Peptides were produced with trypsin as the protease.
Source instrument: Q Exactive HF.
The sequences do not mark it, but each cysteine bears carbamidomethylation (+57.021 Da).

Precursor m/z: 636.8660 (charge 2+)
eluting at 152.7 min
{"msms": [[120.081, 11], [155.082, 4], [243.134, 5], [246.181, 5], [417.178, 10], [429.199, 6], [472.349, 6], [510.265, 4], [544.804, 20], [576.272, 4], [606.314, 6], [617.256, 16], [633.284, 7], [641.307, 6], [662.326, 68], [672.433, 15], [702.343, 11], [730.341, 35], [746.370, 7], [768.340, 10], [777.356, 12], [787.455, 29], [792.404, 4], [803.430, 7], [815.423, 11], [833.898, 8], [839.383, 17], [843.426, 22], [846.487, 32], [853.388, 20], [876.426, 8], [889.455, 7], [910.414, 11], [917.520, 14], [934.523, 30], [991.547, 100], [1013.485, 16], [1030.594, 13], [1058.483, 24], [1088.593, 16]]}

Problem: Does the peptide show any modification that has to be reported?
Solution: No modification to report.

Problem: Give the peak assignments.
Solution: y9 at 991.547, y8 at 934.523, y7 at 787.455, y10²⁺ at 544.804, int. PGFDAE at 617.256, y10 at 1088.593, y6 at 672.433, imm(F) at 120.081, int. PGFD at 417.178, y4 at 472.349, int. DAEL at 429.199, y2 at 246.181

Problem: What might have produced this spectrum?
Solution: LAPGFDAELIVK, almost certain, 99%

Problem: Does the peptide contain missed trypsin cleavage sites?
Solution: No site was missed.

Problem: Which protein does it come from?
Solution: Peptidyl-prolyl cis-trans isomerase FKBP9 (FKBP9, O95302, Homo sapiens), residues 528 to 539; number of other genes with the same peptide: 1.

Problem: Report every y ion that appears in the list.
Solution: y2, y4, y6, y7, y8, y9 and y10.

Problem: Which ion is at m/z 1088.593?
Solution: The signal at m/z 1088.593 corresponds to y10, namely the last 10 residues (PGFDAELIVK), charge 1+.